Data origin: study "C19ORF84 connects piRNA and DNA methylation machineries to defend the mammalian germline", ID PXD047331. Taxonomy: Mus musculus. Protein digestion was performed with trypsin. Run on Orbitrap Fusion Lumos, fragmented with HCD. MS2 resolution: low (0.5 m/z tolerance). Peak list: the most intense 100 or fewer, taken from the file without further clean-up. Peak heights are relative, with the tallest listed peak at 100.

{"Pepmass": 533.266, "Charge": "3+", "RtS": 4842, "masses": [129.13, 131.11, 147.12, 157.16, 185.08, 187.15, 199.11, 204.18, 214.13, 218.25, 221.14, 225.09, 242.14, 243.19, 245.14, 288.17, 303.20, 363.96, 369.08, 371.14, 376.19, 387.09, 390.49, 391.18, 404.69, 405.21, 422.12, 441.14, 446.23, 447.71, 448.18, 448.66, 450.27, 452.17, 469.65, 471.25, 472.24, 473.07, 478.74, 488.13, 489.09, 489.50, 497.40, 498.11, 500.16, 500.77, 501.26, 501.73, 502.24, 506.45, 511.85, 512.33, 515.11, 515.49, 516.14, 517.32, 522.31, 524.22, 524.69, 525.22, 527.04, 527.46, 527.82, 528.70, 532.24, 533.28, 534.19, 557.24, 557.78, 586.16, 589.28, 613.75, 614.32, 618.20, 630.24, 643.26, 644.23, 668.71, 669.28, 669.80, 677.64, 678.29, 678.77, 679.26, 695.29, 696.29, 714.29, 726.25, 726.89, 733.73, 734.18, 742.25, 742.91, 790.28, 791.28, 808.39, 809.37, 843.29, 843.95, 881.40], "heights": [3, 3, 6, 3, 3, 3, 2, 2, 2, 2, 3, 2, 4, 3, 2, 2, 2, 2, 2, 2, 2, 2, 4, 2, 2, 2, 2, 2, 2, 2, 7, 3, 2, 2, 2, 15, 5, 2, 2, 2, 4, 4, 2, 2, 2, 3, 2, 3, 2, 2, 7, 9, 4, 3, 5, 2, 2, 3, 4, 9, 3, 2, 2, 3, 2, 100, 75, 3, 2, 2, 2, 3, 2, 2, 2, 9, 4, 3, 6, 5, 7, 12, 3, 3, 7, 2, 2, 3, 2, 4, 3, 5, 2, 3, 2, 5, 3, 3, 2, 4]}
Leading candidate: GNIHIC(cam)LM(ox)GDPGVAK
Posterior probability: 99%
PTMs: carbamidomethylation on C6 and oxidation on M8
Explained intensity: 15%
Cleavages seen: 6 of 14
Taxon: Mus musculus
Neutral mass: 1596.776 Da
Order taken from the database: G1-H4, I5-C6, G9-D10, P11-A14
Assignments:
147.12 y1 +K
471.25 y5
643.26 y7 +GD
790.28 y8 +M(ox)
452.17 y9 2+ +L
422.12 b4
695.29 b6 +IC(cam)
808.39 b7 +L
404.69 b7 2+
678.29 b6-NH3
472.24 y5 iso1
644.23 y7 iso1
696.29 b6 iso1
809.37 b7 iso1